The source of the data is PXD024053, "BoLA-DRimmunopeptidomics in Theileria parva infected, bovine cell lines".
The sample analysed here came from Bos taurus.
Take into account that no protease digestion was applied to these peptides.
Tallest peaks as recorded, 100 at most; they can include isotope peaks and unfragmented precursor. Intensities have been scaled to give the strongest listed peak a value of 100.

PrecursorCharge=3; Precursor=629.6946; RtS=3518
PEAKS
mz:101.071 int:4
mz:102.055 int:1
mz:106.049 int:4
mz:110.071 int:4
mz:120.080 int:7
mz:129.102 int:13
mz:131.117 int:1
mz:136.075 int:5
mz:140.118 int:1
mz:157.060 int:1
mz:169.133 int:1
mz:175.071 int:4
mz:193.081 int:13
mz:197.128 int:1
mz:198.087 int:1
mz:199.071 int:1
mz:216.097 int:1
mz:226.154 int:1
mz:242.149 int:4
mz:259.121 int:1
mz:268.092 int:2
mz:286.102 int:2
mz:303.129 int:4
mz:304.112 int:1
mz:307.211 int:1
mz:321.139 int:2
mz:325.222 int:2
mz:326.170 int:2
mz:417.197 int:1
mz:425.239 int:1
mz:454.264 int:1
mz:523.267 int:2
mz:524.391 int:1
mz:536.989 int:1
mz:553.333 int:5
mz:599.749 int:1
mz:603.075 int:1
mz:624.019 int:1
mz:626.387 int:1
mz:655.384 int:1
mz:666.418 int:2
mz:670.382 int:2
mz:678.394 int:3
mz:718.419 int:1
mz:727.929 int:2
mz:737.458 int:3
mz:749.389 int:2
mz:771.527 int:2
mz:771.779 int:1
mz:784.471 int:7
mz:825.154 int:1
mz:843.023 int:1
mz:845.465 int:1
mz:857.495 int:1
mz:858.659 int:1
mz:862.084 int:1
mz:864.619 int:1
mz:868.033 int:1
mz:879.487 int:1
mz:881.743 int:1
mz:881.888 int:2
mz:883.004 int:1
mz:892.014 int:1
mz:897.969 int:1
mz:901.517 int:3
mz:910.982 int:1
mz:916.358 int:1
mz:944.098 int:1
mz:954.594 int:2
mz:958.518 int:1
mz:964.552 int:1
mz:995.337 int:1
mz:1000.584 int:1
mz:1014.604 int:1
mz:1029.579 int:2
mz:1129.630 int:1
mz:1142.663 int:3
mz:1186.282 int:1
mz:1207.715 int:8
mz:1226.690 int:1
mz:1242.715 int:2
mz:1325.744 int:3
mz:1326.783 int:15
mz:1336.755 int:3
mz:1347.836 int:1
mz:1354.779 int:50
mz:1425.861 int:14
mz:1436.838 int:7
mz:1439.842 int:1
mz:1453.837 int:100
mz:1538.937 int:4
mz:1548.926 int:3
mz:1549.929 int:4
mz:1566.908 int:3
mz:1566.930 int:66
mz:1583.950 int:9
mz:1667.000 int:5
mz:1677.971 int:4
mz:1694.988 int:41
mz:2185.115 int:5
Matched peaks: 1453.837 [b13], 1566.930 [b14], 1354.779 [b12], 1694.988 [b15], 1326.783 [a12], 1425.861 [a13], 193.081 [y2], 1207.715 [b11], 120.080 [imm(F)], 1667.000 [a15], 553.333 [b5], 242.149 [internal LQ], 303.129 [y3-18], 1677.971 [b15-17], 1538.937 [a14], 101.071 [imm(Q)], 175.071 [y2-18], 106.049 [y1], 1549.929 [b14-18 13C], 737.458 [b7], 1548.926 [b14-18], 666.418 [b6], 326.170 [internal PVE], 321.139 [y3], 325.222 [b3], 718.419 [b13-18^2], 226.154 [b2], 624.019 [parent-17^3], 307.211 [b3-18], 454.264 [b4], 883.004 [b16-17^2], 102.055 [imm(E)], 169.133 [internal PV-28], 198.087 [internal QS-18], 197.128 [internal PV], 216.097 [internal QS], 425.239 [internal PVEV], 417.197 [y4-17], 304.112 [y3-17]
Proposed sequence: KPVEVIALSRNFVLQSS (confident)
Mods: none
Molecular formula: C85H143N23O25
Precursor mass error: -0.3 ppm
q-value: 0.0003
Taxon: Bos taurus
Measured neutral mass: 1886.062 Da